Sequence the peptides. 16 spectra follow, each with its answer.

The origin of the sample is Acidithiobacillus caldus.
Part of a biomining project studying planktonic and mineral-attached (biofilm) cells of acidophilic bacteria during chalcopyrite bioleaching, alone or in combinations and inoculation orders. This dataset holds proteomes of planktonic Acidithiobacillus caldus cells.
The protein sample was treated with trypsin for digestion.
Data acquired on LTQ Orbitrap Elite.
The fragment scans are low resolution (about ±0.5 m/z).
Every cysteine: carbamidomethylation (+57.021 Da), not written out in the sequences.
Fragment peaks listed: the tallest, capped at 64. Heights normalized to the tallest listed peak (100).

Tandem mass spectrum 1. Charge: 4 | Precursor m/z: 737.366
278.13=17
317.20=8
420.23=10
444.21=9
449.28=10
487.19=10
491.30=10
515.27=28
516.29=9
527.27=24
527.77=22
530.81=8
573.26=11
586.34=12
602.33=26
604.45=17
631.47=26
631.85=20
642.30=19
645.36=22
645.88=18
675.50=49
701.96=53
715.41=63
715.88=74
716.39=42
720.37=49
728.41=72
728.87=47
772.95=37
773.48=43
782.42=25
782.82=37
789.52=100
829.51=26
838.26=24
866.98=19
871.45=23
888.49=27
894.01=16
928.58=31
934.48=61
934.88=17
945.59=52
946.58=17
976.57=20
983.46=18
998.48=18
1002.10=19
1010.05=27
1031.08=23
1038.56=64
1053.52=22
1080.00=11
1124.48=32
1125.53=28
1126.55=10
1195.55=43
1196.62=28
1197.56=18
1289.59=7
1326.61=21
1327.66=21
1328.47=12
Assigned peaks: 317.20 [y3] | 515.27 [b5] | 516.29 [b5 M+1] | 602.33 [b6] | 642.30 [b7-NH3] | 675.50 [y7] | 701.96 [b14^2+] | 715.88 [y14^2+] | 728.41 [a8] | 772.95 [y15^2+] | 789.52 [y8] | 829.51 [y16^2+] | 888.49 [y9] | 928.58 [y10-NH3] | 945.59 [y10] | 946.58 [y10 M+1] | 976.57 [b10] | 1289.59 [b13]
Leading candidate: ADTNLSGPGYANQIDAWNLGVNGGLMGIK
Assignment confidence: probable, 90%
Modifications: none
Matched intensity: 37%
Bond coverage: 11 of 28
Organism: Acidithiobacillus caldus
Order not fixed by the main ion series: A1-L5, G7-Y10, A11-Q13, A16-L19, G23-M26, G27-K29

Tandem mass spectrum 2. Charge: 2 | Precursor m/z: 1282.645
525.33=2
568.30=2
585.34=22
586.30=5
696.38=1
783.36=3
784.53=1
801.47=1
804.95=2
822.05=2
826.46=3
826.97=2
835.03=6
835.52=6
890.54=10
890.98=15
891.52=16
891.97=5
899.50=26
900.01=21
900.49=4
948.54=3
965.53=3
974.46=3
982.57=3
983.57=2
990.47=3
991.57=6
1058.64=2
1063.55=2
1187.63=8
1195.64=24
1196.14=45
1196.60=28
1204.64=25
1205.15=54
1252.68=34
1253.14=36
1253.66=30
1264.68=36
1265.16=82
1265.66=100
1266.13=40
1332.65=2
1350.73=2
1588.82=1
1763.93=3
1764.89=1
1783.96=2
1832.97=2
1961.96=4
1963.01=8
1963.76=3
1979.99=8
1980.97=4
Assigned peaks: 568.30 [y6-NH3] | 585.34 [y6] | 586.30 [y6 M+1] | 696.38 [y7-H2O] | 783.36 [y8-H2O] | 784.53 [y8-H2O M+1] | 801.47 [y8] | 835.03 [y16^2+] | 890.54 [y17-H2O^2+] | 899.50 [y17^2+] | 990.47 [b19^2+] | 991.57 [y19-H2O^2+] | 1058.64 [y11] | 1063.55 [y21-H2O^2+] | 1195.64 [b24^2+] | 1196.60 [y12-H2O] | 1332.65 [b13-H2O] | 1350.73 [b13] | 1588.82 [b15-NH3] | 1763.93 [b17] | 1764.89 [b17 M+1] | 1832.97 [b18-H2O] | 1961.96 [b19-H2O] | 1963.01 [b19-NH3] | 1979.99 [b19] | 1980.97 [b19 M+1]
Leading candidate: [Gln->pyro-Glu]-QLPVSGSDEARINRVTGSEPGANAR
Assignment confidence: probable, 90%
Modifications: cyclisation to pyroglutamate on the N-terminus
Matched intensity: 23%
Bond coverage: 7 of 24
Organism: Acidithiobacillus caldus
Order not fixed by the main ion series: Q1-D8, A10-N13, V15-G17, S18-E19, P20-A24

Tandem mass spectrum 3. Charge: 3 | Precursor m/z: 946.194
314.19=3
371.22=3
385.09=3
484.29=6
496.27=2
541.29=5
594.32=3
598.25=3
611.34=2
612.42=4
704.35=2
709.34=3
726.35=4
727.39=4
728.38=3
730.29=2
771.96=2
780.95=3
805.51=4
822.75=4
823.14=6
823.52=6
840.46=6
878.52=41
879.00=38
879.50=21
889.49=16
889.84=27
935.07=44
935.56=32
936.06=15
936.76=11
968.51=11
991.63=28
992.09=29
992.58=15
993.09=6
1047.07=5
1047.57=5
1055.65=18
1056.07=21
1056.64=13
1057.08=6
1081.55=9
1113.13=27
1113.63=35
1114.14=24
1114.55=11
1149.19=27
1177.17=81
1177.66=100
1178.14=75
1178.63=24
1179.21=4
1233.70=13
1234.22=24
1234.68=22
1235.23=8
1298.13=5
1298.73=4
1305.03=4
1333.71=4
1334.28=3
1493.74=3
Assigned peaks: 314.19 [y3-NH3] | 371.22 [b4] | 484.29 [b5] | 541.29 [b6] | 594.32 [b7-H2O] | 612.42 [b7] | 709.34 [b8-H2O] | 727.39 [b8] | 878.52 [y16^2+] | 889.84 [y25^3+] | 935.07 [y17^2+] | 968.51 [b10] | 991.63 [y18^2+] | 1056.07 [y19^2+] | 1081.55 [b11] | 1113.13 [y20^2+] | 1177.17 [y22^2+] | 1233.70 [y23^2+] | 1298.13 [y24^2+] | 1333.71 [y25^2+]
Leading candidate: AVAELGADQILPEATLAAIREHHVAIK
Assignment confidence: confident, 99%
Modifications: none
Matched intensity: 34%
Bond coverage: 10 of 26
Order not fixed by the main ion series: A1-V2, P12-K27

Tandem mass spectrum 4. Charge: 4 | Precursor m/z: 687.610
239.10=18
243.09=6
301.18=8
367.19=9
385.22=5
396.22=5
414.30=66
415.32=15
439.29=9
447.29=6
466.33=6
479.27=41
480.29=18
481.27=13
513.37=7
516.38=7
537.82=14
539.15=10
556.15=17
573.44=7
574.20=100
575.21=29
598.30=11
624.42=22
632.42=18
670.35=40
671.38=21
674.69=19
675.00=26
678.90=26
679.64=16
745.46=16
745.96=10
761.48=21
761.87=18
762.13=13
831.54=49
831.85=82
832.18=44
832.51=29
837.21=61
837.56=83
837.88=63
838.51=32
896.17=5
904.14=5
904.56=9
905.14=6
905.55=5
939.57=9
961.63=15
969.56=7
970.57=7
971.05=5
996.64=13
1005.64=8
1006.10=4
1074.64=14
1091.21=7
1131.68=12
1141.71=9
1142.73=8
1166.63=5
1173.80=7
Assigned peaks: 239.10 [b2] | 367.19 [b3] | 385.22 [y3] | 439.29 [y7^2+] | 466.33 [b4] | 513.37 [y4] | 574.20 [y14^3+] | 624.42 [b17^3+] | 670.35 [y17^3+] | 745.46 [y6-H2O] | 745.96 [b20^3+] | 761.48 [y20^3+] | 837.56 [y22^3+] | 904.14 [y15^2+] | 969.56 [y16^2+] | 1091.21 [y19^2+] | 1141.71 [y20^2+ or b11]
Leading candidate: THQVTTAAMSINACRVENHLKPLR
Assignment confidence: confident, 99%
Modifications: only the fixed ones
Matched intensity: 29%
Bond coverage: 11 of 23
Order not fixed by the main ion series: T1-H2, T6-A7, I11-E17, N18-L20, P22-R24

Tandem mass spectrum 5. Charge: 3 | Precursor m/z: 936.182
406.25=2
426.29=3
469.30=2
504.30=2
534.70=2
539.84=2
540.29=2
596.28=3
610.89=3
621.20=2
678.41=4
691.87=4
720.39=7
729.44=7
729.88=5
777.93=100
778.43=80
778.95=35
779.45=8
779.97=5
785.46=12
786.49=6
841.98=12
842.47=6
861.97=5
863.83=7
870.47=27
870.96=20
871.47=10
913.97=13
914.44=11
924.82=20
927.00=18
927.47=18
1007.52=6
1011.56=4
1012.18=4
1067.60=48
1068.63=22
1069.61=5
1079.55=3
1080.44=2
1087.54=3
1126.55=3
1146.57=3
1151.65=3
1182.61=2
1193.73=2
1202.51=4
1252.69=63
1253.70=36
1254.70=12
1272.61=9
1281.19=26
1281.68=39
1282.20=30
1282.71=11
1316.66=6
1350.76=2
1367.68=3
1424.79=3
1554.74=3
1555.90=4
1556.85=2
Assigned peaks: 426.29 [b3] | 504.30 [b9^2+] | 691.87 [b12^2+] | 720.39 [b13^2+] | 777.93 [b14^2+] | 785.46 [y7] | 786.49 [y7 M+1] | 841.98 [y16-H2O^2+] | 870.47 [b16^2+] | 927.00 [y18-H2O^2+] | 1007.52 [b9] | 1011.56 [b19^2+] | 1067.60 [y10] | 1068.63 [y10 M+1] | 1126.55 [y22^2+] | 1252.69 [y12] | 1253.70 [y12 M+1] | 1272.61 [b24-H2O^2+ or b24-NH3^2+] | 1281.68 [b24^2+] | 1316.66 [b25^2+] | 1367.68 [y13] | 1424.79 [y14] | 1554.74 [b14]
Leading candidate: LRREGQVPAVLYGDGKPANPLSLEAR
Assignment confidence: probable, 90%
Modifications: none
Matched intensity: 53%
Bond coverage: 10 of 25
Organism: Acidithiobacillus caldus
Order not fixed by the main ion series: L1-R3, G5-A9, V10-Y12, G15-K16, P17-N19, P20-E24

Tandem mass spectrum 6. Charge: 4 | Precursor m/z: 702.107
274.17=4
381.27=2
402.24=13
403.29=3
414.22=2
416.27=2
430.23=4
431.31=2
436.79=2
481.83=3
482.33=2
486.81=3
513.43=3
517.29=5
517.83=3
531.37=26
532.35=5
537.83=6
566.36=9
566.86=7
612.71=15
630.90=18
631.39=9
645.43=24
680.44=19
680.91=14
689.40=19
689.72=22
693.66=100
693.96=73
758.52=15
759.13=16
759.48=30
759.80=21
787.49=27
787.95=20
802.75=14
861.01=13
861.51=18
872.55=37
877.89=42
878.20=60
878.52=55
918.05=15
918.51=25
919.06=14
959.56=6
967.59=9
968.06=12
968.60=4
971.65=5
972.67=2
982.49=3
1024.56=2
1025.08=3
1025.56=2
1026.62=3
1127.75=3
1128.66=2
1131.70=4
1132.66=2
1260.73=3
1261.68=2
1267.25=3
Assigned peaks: 274.17 [y2] | 402.24 [y3] | 403.29 [y3 M+1] | 436.79 [y7^2+] | 513.43 [y4-H2O] | 531.37 [y4] | 532.35 [y4 M+1] | 612.71 [b17^3+] | 645.43 [b18^3+] | 758.52 [y6] | 759.48 [b21^3+] | 787.49 [b15^2+] | 861.01 [b16^2+] | 872.55 [y7] | 878.20 [b24^3+] | 878.52 [b8] | 918.05 [b17^2+] | 967.59 [b18^2+] | 971.65 [y8] | 972.67 [y8 M+1]
Leading candidate: QLLDHAAEHGYGIPAFNVNNLEQVR
Assignment confidence: probable, 90%
Modifications: none
Matched intensity: 40%
Bond coverage: 10 of 24
Organism: Acidithiobacillus caldus
Order not fixed by the main ion series: Q1-E8, H9-A15, N20-L21

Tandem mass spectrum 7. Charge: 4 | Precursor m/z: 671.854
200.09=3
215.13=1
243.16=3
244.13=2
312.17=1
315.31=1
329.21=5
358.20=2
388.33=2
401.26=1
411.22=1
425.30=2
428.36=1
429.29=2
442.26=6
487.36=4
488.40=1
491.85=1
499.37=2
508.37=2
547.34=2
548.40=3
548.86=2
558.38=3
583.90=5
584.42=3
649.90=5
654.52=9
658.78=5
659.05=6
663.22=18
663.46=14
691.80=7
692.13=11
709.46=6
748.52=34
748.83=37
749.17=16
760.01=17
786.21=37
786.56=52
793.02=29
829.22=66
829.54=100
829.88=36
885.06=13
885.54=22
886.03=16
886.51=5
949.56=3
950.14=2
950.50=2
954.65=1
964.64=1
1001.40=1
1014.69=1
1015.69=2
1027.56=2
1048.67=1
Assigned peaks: 200.09 [b2] | 329.21 [b3] | 442.26 [b4] | 499.37 [b5] | 548.40 [b10^2+] | 583.90 [b11^2+] | 658.78 [y18^3+] | 692.13 [y19^3+] | 709.46 [y13^2+] | 748.83 [y21^3+] | 760.01 [y14^2+] | 786.21 [b15^2+ or y22^3+] | 829.54 [y23^3+] | 885.54 [y8-NH3]
Leading candidate: AQELGLVDRLATSDTVIQEAADRGR
Assignment confidence: confident, 99%
Modifications: none
Matched intensity: 41%
Bond coverage: 9 of 24
Order not fixed by the main ion series: A1-Q2, D8-L10, S13-R25

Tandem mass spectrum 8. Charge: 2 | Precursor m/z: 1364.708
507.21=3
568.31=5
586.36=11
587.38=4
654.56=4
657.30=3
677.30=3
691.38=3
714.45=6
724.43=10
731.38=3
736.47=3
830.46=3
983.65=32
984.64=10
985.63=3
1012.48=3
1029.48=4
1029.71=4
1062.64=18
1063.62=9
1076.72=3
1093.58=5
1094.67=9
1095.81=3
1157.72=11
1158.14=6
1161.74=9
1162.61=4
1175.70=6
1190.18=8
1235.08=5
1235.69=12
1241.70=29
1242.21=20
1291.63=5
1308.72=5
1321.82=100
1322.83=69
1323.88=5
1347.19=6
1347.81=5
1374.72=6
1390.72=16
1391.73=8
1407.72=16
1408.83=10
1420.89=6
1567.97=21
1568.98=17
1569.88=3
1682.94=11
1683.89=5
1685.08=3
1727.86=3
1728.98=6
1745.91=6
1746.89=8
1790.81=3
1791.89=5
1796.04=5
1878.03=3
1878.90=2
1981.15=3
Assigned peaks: 568.31 [y6-H2O] | 586.36 [y6] | 587.38 [y6 M+1] | 691.38 [b5] | 714.45 [y7] | 731.38 [b6-NH3] | 983.65 [y10] | 984.64 [y10 M+1] | 1029.48 [b9-NH3] | 1093.58 [y11-H2O] | 1094.67 [y11-NH3] | 1095.81 [y11-NH3 M+1] | 1161.74 [b10] | 1162.61 [b10 M+1] | 1190.18 [y23^2+] | 1291.63 [b11-NH3] | 1308.72 [b11] | 1321.82 [y13] | 1322.83 [y13 M+1] | 1390.72 [b12-NH3] | 1391.73 [b12-NH3 M+1] | 1407.72 [b12] | 1408.83 [b12 M+1] | 1420.89 [y14] | 1567.97 [y15] | 1568.98 [y15 M+1] | 1682.94 [y16] | 1683.89 [y16 M+1] | 1727.86 [b15-H2O] | 1728.98 [b15-NH3] | 1745.91 [b15] | 1796.04 [y17] | 1981.15 [y19]
Leading candidate: WYNNIGGQIDFVPLQPTAKPGGDIK
Assignment confidence: confident, 99%
Modifications: none
Matched intensity: 67%
Bond coverage: 11 of 24
Order not fixed by the main ion series: W1-Y2, N3-I5, G7-Q8, P13-Q15, P16-A18, P20-K25

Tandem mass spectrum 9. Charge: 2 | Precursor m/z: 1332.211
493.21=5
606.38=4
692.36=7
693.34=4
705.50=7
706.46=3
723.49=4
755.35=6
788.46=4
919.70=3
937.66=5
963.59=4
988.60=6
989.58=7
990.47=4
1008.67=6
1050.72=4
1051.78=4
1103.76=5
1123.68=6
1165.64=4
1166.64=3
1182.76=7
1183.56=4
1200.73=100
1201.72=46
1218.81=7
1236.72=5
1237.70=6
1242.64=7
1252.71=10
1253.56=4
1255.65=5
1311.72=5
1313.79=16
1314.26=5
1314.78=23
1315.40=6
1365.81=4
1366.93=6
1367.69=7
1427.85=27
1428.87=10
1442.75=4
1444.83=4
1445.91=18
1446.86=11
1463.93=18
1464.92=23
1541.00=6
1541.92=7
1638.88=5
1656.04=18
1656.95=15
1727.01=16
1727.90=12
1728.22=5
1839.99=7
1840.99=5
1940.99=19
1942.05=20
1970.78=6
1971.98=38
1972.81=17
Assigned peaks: 493.21 [b5-H2O] | 606.38 [b6-H2O] | 705.50 [b7-H2O] | 723.49 [b7] | 919.70 [b9-H2O] | 937.66 [b9] | 988.60 [y9] | 1008.67 [b10] | 1103.76 [y10] | 1123.68 [b11] | 1200.73 [y11] | 1201.72 [y11 M+1] | 1218.81 [b12-H2O] | 1236.72 [b12] | 1313.79 [y12] | 1427.85 [y13] | 1428.87 [y13 M+1] | 1445.91 [b14-H2O] | 1463.93 [b14] | 1541.00 [y14] | 1541.92 [y14 M+1] | 1638.88 [y15-NH3] | 1656.04 [y15] | 1656.95 [y15 M+1] | 1727.01 [y16] | 1727.90 [y16 M+1] | 1839.99 [y17] | 1840.99 [y17 M+1] | 1940.99 [y18] | 1942.05 [y18 M+1]
Leading candidate: EGLNPLVTLADLNLPDGNSLDLLEK
Assignment confidence: probable, 90%
Modifications: none
Matched intensity: 62%
Bond coverage: 10 of 24
Organism: Acidithiobacillus caldus
Order not fixed by the main ion series: E1-V7, G17-K25

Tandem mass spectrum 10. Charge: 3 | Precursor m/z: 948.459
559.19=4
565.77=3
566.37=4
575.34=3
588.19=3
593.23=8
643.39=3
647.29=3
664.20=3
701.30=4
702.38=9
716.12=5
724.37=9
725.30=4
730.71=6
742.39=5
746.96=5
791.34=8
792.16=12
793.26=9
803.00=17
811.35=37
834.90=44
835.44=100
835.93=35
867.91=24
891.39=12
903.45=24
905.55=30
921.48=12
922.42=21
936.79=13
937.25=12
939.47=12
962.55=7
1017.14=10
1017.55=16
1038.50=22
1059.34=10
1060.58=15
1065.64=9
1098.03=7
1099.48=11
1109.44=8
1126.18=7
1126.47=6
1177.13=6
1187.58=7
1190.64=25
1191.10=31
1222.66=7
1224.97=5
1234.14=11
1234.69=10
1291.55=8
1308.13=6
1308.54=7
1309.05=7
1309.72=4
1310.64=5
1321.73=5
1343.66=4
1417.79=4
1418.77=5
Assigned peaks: 575.34 [y5-H2O] | 593.23 [y5] | 702.38 [b15-H2O^2+] | 724.37 [y6] | 725.30 [y6 M+1] | 746.96 [b16^2+] | 867.91 [b18^2+ or y17-H2O^2+] | 903.45 [b19^2+] | 905.55 [y18^2+] | 921.48 [y8-H2O] | 922.42 [y8-NH3] | 939.47 [y8] | 1017.14 [b21^2+] | 1038.50 [y9] | 1060.58 [b22^2+] | 1109.44 [y10] | 1126.18 [b23^2+] | 1190.64 [b24^2+] | 1234.14 [b25^2+ or y24-H2O^2+]
Leading candidate: SGTLPTHQIVGMGAAAELAVQSMESDSR
Assignment confidence: probable, 90%
Modifications: none
Matched intensity: 33%
Bond coverage: 9 of 27
Organism: Acidithiobacillus caldus
Order not fixed by the main ion series: S1-V10, G11-A16, E17-L18, S25-R28

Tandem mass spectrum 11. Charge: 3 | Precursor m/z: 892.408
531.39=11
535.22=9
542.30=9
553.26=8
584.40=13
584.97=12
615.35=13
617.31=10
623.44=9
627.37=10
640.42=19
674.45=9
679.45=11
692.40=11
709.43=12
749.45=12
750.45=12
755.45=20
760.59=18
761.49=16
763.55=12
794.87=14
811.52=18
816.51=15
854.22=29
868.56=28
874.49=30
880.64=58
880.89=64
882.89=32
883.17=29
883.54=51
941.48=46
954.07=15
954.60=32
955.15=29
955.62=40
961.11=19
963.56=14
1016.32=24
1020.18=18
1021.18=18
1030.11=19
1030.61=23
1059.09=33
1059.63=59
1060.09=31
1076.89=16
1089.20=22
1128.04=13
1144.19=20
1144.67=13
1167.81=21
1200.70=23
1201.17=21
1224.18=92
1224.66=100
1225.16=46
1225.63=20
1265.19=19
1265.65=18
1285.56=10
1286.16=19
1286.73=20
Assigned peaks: 531.39 [b6] | 535.22 [y4-H2O] | 553.26 [y4] | 617.31 [b13^2+] | 640.42 [y5] | 709.43 [b15^2+] | 755.45 [y6] | 811.52 [b17^2+] | 941.48 [y7] | 961.11 [b19^2+] | 1265.19 [b24^2+]
Leading candidate: AAAAVFGSDQVSELAGFLWDSMDCK
Assignment confidence: probable, 90%
Modifications: only the fixed ones
Matched intensity: 12%
Bond coverage: 9 of 24
Organism: Acidithiobacillus caldus
Order not fixed by the main ion series: A1-F6, G7-E13, L14-A15, G16-F17, M22-C24

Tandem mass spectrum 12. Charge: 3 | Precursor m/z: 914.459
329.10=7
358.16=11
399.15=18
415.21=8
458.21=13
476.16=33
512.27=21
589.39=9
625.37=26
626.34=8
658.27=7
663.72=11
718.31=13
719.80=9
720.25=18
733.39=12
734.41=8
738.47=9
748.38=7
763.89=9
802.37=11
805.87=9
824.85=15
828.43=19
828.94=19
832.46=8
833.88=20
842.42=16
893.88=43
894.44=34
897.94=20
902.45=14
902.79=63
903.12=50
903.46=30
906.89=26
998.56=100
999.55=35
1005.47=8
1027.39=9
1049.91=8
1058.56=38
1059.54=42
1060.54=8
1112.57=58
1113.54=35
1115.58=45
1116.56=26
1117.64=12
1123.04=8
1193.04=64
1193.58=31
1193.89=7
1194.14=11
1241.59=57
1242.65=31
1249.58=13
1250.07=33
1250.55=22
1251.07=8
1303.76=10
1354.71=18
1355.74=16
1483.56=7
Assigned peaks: 358.16 [y3] | 625.37 [a6] | 720.25 [b12^2+] | 733.39 [y6] | 828.43 [y7-H2O] | 842.42 [b15^2+] | 903.46 [y16-H2O^2+] | 1005.47 [b18^2+] | 1058.56 [y9] | 1115.58 [y10] | 1116.56 [y10 M+1] | 1193.04 [b21^2+] | 1250.07 [b22^2+] | 1303.76 [y12]
Leading candidate: GAPTYYQHMLYISTGPDLYVLNPK
Assignment confidence: probable, 90%
Modifications: none
Matched intensity: 25%
Bond coverage: 6 of 23
Organism: Acidithiobacillus caldus
Order not fixed by the main ion series: G1-I12, S13-T14, P16-L18, Y19-L21, P23-K24

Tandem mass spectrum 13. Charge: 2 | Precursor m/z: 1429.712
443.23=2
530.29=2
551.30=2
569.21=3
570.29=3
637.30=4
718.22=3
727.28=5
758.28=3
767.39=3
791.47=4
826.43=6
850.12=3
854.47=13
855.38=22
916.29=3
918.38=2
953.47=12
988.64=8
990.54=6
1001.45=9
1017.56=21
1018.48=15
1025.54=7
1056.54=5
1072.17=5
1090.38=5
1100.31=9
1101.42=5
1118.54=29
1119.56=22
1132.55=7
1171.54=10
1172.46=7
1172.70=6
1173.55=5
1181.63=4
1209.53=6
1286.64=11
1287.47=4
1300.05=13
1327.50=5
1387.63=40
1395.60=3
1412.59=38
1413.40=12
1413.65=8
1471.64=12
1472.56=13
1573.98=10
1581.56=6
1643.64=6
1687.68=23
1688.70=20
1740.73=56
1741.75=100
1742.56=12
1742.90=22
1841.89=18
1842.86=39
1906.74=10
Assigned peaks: 758.28 [y13^2+] | 826.43 [a7] | 854.47 [b7] | 953.47 [y8] | 1017.56 [b8] | 1018.48 [b8 M+1] | 1118.54 [b9] | 1119.56 [b9 M+1] | 1171.54 [y10] | 1172.46 [y10 M+1] | 1286.64 [y11 or b11] | 1387.63 [y12] | 1471.64 [b13] | 1472.56 [b13 M+1] | 1643.64 [y15] | 1687.68 [b15] | 1688.70 [b15 M+1] | 1740.73 [y16] | 1841.89 [y17]
Leading candidate: FINLQTHYTPAGQTDFAQAYALYPK
Assignment confidence: probable, 90%
Modifications: none
Matched intensity: 44%
Bond coverage: 8 of 24
Order not fixed by the main ion series: F1-H7, A11-G12, T14-D15, F16-A17, Q18-K25

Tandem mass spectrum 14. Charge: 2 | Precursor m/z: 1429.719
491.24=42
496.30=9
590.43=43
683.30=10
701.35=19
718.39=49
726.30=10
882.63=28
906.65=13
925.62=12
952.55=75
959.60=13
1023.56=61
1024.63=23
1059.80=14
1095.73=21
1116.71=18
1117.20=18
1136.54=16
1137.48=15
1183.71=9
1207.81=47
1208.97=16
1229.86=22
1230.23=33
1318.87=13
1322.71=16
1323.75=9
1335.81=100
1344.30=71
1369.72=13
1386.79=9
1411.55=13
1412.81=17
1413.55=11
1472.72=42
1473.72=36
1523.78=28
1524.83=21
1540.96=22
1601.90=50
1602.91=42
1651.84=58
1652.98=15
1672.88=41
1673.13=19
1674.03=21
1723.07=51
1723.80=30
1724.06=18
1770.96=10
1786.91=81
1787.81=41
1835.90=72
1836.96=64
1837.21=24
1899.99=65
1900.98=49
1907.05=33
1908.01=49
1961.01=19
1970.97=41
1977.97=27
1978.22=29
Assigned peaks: 491.24 [y5] | 496.30 [b5-H2O] | 590.43 [y6] | 701.35 [y7-NH3] | 718.39 [y7] | 952.55 [y9] | 959.60 [b9] | 1023.56 [y10] | 1024.63 [y10 M+1] | 1059.80 [y20^2+] | 1116.71 [y21^2+] | 1136.54 [y11] | 1207.81 [y12] | 1208.97 [y12 M+1] | 1229.86 [y23^2+] | 1335.81 [y13] | 1369.72 [b13-NH3] | 1386.79 [b13] | 1472.72 [y14] | 1473.72 [y14 M+1] | 1523.78 [b14] | 1524.83 [b14 M+1] | 1601.90 [y15] | 1602.91 [y15 M+1] | 1651.84 [b15] | 1652.98 [b15 M+1] | 1672.88 [y16] | 1786.91 [y17] | 1787.81 [y17 M+1] | 1835.90 [b17] | 1836.96 [b17 M+1] | 1899.99 [y18] | 1900.98 [y18 M+1] | 1907.05 [b18] | 1908.01 [b18 M+1] | 1961.01 [b19-NH3] | 1970.97 [y19] | 1977.97 [b19]
Leading candidate: GDLDILNFALNAEHQAIAAYQVGAESK
Assignment confidence: confident, 99%
Modifications: none
Matched intensity: 73%
Bond coverage: 18 of 26
Organism: Acidithiobacillus caldus
Order not fixed by the main ion series: G1-D4, G23-K27

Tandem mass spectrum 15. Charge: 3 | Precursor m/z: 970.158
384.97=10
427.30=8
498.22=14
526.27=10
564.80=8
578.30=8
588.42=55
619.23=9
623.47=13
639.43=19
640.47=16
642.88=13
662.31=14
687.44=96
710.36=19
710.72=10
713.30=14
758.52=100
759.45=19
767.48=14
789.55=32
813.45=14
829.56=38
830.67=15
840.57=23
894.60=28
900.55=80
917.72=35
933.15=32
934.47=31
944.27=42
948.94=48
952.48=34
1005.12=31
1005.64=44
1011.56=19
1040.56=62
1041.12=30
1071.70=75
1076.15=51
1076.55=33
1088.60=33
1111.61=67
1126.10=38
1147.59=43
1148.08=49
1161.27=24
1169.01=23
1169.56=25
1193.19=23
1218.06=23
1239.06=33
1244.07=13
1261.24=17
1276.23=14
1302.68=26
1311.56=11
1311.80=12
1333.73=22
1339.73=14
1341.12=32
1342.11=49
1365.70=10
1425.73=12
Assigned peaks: 526.27 [b5] | 588.42 [y5] | 639.43 [b6] | 687.44 [y6] | 710.36 [b7] | 713.30 [b13^2+] | 758.52 [y7] | 759.45 [y7 M+1] | 829.56 [y8] | 830.67 [y8 M+1] | 900.55 [y9] | 948.94 [b17^2+] | 1005.12 [b18^2+] | 1040.56 [b19^2+] | 1076.15 [b20^2+] | 1111.61 [b21^2+] | 1161.27 [b22^2+] | 1218.06 [b23^2+] | 1311.56 [b25^2+] | 1341.12 [y25^2+] | 1425.73 [b13]
Leading candidate: IDPSLLAENDPEMLEDLIAAAVNDALR
Assignment confidence: probable, 90%
Modifications: none
Matched intensity: 44%
Bond coverage: 13 of 26
Organism: Acidithiobacillus caldus
Order not fixed by the main ion series: I1-D2, P3-L5, E8-M13, L14-L17, D24-A25, L26-R27

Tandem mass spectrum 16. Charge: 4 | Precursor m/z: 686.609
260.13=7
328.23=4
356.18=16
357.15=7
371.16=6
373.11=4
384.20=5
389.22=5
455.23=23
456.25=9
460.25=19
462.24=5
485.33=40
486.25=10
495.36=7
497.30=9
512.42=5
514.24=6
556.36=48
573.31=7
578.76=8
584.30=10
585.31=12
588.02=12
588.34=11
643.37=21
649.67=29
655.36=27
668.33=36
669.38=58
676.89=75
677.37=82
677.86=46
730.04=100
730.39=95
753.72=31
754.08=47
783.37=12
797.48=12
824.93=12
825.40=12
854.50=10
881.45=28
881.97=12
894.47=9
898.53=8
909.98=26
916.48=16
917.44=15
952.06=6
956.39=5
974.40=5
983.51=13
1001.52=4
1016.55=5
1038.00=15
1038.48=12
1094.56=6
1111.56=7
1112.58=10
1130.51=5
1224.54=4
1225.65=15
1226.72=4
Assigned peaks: 260.13 [y2] | 371.16 [y3-NH3] | 485.33 [y4] | 486.25 [y4 M+1] | 514.24 [b10^2+] | 556.36 [y5] | 573.31 [y16^3+] | 578.76 [b11^2+] | 588.02 [b17^3+] | 649.67 [b13^2+ or b19^3+] | 669.38 [y6] | 730.04 [b21^3+] | 754.08 [b22^3+] | 797.48 [y7] | 824.93 [b16^2+] | 881.45 [b17^2+] | 894.47 [y17^2+] | 909.98 [b18^2+] | 952.06 [y18^2+] | 956.39 [b9] | 1038.00 [b20^2+] | 1094.56 [b21^2+]
Leading candidate: RGVEEAAQDAEAAVHNLGQQLAPQIK
Assignment confidence: confident, 99%
Modifications: none
Matched intensity: 40%
Bond coverage: 12 of 25
Organism: Acidithiobacillus caldus
Order not fixed by the main ion series: R1-Q8, A12-N16, P23-Q24, I25-K26